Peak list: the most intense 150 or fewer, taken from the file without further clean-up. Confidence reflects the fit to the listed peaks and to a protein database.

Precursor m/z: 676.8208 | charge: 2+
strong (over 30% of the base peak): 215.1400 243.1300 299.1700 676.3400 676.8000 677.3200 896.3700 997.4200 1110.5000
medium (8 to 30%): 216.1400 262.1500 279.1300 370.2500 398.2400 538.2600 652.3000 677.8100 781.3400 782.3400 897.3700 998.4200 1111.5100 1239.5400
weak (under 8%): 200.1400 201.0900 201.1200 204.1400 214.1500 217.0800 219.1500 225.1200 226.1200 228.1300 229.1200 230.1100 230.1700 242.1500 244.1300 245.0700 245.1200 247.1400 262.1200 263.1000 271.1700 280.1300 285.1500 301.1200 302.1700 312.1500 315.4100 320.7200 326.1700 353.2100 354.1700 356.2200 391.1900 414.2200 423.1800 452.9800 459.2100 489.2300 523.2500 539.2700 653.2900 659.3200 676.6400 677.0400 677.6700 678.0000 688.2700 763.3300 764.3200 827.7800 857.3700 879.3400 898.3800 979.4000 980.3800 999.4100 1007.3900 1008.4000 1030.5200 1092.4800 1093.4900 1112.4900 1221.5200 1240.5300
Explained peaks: 262.15: y2+, 391.19: y3+, 538.26: y4+, 652.30: y5+, 781.34: y6+, 896.37: y7+, 997.42: y8+, 1110.50: y9+, 1239.54: y10+, 243.13: b2+, 356.22: b3+, 245.12: y2-NH3+, 763.33: y6-H2O+, 764.32: y6-NH3+, 879.34: y7-NH3+, 979.40: y8-H2O+, 980.38: y8-NH3+, 1092.48: y9-H2O+, 1221.52: y10-H2O+, 225.12: b2-H2O+, 215.14: a2+, 217.08: internal TD, 782.34: y6+ isotope, 897.37: y7+ isotope, 898.38: y7+ 2nd isotope, 998.42: y8+ isotope, 1093.49: y9-H2O+ isotope, 1111.51: y9+ isotope
Putative peptide: LELTDENFESR
Match probability: 0.99
Modified residues: none
Formula: C57H89N15O23
Theoretical neutral mass: 1351.6256 Da
Cleavages seen: 9 of 10
Residues the ladder does not order: S10-R11

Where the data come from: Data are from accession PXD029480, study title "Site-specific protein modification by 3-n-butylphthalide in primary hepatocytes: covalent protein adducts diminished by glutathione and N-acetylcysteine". Sample: Rattus norvegicus. The sample was digested using trypsin. Acquisition was done on Q Exactive HF-X.